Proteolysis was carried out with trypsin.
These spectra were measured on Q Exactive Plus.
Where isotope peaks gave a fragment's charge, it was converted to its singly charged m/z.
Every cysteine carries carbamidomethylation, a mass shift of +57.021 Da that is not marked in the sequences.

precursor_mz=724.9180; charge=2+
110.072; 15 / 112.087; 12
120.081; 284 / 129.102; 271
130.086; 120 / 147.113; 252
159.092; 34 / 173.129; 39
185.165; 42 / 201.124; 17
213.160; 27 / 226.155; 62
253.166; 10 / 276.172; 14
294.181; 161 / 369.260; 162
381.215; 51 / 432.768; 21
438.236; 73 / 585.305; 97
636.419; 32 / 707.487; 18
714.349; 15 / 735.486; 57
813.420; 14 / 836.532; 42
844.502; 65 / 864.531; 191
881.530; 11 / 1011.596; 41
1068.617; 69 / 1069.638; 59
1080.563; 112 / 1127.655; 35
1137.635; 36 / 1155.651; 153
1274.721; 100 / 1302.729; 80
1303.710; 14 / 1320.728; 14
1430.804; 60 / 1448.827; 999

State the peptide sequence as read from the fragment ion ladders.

With m/z 724.9180 and charge 2+, the precursor has a neutral mass of 1447.821 Da.

y ladder as read from the C-terminus, with water plus a proton (19.018) as the base:
y1 147.113: +128.095 = K
y2 294.181: +147.068 = F
y3 381.215: +87.034 = S
y4 438.236: +57.021 = G
y5 585.305: +147.069 = F
y6 714.349: +129.044 = E
y7 813.420: +99.071 = V
y? 1080.563: +267.143 = a stretch that the mass alone does not identify
Intact peptide (MH+) less the final y ion: 368.27 = a stretch that the mass alone does not identify

b series from the N-terminal end, starting value H+ (1.007):
b2 213.160: +212.153 = a gap consistent with L/I + V
b3 369.260: +156.100 = R
b? 636.419: +267.159 = a stretch that the mass alone does not identify
b? 735.486: +99.067 = V
b? 864.531: +129.045 = E
b? 1011.596: +147.065 = F
b? 1068.617: +57.021 = G
b? 1155.651: +87.034 = S
b? 1302.729: +147.078 = F
From the final b ion to the whole peptide (MH+ minus water): 128.09 = K

So far the sequence reads [gap 212.153]R[gap 267.159]VEFGSFK, with masses in place of the unread parts.

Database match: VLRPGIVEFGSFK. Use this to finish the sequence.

VL weighs 212.152, for the gap of 212.153.
PGI weighs 267.158, for the gap of 267.159.
The whole peptide comes to 1447.819 Da, against 1447.821 measured.

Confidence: firm
Fragment annotation:
112.087,imm(R-NH3)
120.081,imm(F)
129.102,y1-H2O+
130.086,y1-NH3+
147.113,y1+
185.165,a2+
213.160,b2+
276.172,y2-H2O+
294.181,y2+
369.260,b3+
381.215,y3+
432.768,b8++
438.236,y4+
585.305,y5+
636.419,b6+
714.349,y6+
735.486,b7+
813.420,y7+
836.532,a8+
864.531,b8+
1011.596,b9+
1068.617,b10+
1080.563,y10+
1127.655,a11+
1137.635,b11-H2O+
1155.651,b11+
1274.721,a12+
1302.729,b12+
1448.827,parent+